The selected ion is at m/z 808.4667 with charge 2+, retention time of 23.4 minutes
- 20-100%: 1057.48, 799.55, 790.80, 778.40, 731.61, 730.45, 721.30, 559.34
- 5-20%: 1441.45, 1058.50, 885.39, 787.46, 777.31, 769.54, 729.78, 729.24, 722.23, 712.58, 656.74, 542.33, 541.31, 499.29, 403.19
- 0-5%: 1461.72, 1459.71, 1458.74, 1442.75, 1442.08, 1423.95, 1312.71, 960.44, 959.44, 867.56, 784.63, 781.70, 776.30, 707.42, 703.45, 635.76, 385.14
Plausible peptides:
1. [TMT6plex]-SGK[TMT6plex]PGGDVRER (very high)
Modifications: a TMT 6/10/11-plex tag on the N-terminus and a TMT 6/10/11-plex tag on K3; Calculated mass: 1614.9207 Da; Matched intensity: 46%; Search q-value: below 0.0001; Protein: Succinyl-CoA:3-ketoacid coenzyme A transferase 1, mitochondrial (Oxct1, Q9D0K2); Species: Mus musculus; Observed mass: 1614.919 Da; Residues the ladder does not order: S1-K3, P4-D7, V8-R9
Fragment assignments: {"541.31": "y4-H2O", "542.33": "y4-NH3", "559.34": "y4", "703.45": "a3", "721.30": "b10 2+", "799.55": "prec-H2O 2+", "885.39": "y8", "1057.48": "b7", "1058.50": "b7 isotope", "1312.71": "b9", "1423.95": "b10-H2O"}

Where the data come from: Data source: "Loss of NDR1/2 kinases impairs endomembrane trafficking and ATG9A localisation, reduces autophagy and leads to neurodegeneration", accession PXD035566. In terms of species, the sample is from Mus musculus. The sample: strain: C57BL/6J background; material: hippocampus; time: postnatal day 20; extract: total proteome (phospho-enrichment flow-through), high-pH reversed-phase fraction; tmt mix: 5 control and 5 Ndr1/2 double knockout hippocampi; fraction: high-pH fraction 4. Proteins were proteolysed with trypsin. These are CID spectra acquired on Orbitrap Eclipse. Expect fragment mass errors of up to 0.5 m/z.